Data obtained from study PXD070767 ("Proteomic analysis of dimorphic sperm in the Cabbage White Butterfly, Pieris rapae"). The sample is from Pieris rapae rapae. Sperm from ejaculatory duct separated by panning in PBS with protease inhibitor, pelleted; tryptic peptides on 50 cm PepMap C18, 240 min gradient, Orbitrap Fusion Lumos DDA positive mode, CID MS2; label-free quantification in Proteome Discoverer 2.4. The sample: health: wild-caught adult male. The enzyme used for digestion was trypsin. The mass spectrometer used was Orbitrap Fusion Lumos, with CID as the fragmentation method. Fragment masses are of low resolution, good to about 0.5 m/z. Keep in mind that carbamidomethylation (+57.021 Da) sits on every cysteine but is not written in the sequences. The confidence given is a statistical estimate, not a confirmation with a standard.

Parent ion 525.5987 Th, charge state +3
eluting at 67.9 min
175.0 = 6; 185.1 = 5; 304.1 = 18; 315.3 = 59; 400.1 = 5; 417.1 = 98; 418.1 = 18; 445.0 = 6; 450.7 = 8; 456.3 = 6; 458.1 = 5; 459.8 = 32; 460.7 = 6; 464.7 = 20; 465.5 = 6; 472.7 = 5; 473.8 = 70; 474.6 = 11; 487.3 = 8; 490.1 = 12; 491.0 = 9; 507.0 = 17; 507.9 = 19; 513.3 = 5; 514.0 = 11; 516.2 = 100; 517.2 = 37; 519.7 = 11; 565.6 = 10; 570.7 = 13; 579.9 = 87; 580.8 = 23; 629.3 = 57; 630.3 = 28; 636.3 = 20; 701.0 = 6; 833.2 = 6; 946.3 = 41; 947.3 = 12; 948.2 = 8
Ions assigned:
175.0,y(1)
304.1,y(2)
516.2,y(4)
629.3,y(5)
315.3,y(5)^2+
487.3,y(12)^3+
833.2,b(7)
946.3,b(8)
473.8,b(8)^2+
579.9,b(10)^2+
636.3,b(11)^2+
701.0,b(12)^2+
513.3,y(9)-H2O^2+
464.7,b(8)-H2O^2+
570.7,b(10)-H2O^2+
417.1,y(3) or b(7)^2+
519.7,precursor-H2O^3+
517.2,y(4) 13C
630.3,y(5) 13C
947.3,b(8) 13C
Possible identities: {"DMREEDGILVIER": "99%"}
Elemental formula: C65H111N19O24S; Calculated monoisotopic mass: 1573.7770 Da; Share of listed intensity explained: 76%; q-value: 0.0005; Protein match: glutamine synthetase (PIBRA_LOCUS3624, A0A9P0T4N0); Residues the ladder does not order: M2-G7